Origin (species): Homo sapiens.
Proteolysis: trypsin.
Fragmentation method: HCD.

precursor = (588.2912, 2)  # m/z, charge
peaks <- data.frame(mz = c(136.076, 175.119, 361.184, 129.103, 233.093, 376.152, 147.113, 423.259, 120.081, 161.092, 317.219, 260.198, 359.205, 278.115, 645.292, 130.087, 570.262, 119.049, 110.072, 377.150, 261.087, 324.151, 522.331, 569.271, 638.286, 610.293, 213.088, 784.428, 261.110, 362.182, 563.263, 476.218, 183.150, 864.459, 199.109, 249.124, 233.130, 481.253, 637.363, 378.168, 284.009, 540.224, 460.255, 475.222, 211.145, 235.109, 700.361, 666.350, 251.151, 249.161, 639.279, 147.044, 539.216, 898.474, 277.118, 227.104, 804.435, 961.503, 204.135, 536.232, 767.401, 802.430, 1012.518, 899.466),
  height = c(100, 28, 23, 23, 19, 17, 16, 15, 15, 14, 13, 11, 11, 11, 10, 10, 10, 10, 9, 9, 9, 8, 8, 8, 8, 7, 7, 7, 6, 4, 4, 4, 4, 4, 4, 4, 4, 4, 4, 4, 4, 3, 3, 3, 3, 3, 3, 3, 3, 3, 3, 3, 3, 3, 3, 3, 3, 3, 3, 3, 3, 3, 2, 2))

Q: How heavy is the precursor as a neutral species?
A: Subtract 1.00728 from the m/z and multiply the result by 2: 1174.568 Da.

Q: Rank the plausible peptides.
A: YNNFDVYIK
Confidence in the match: 0.99

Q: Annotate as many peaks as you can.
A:
- 120.081: immonium F
- 129.103: y1-H2O
- 130.087: y1-NH3
- 136.076: immonium Y
- 147.113: y1
- 260.198: y2
- 261.087: b2-NH3
- 278.115: b2
- 377.150: int. NFD
- 378.168: int. DVY
- 423.259: y3
- 476.218: int. NFDV
- 522.331: y4
- 637.363: y5
- 767.401: y6-NH3
- 784.428: y6
- 898.474: y7
- 1012.518: y8